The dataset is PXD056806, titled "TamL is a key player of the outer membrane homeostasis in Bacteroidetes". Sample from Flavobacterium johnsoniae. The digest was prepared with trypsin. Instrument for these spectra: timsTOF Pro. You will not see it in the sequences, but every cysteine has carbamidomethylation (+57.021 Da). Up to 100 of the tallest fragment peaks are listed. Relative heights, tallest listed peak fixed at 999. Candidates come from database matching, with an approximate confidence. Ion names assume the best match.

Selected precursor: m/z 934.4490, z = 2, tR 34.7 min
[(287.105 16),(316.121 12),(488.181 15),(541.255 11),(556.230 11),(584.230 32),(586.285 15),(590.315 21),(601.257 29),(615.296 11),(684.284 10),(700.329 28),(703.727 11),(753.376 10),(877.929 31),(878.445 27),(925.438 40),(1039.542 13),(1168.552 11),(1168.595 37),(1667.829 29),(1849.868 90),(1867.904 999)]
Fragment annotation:
y5 590.315
y6 753.376
y9 1039.542
y10 1168.595
b3 316.121
b5 488.181
b6 601.257
b7 700.329
b6-NH3 584.230
precursor-H2O++ 925.438
precursor 1867.904
Candidate sequences:
1. NSNGDLVETGKYSQDLK	0.90
PTMs: none
Calculated mass: 1866.8959 Da
Intensity explained: 82%
Cleavages seen: 7 of 16
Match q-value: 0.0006
Species: Flavobacterium johnsoniae
Neutral mass: 1866.883 Da
Specificity: one end was not made by the enzyme
Order not shown by the fragments: N1-N3, G4-D5, T9-K11, S13-K17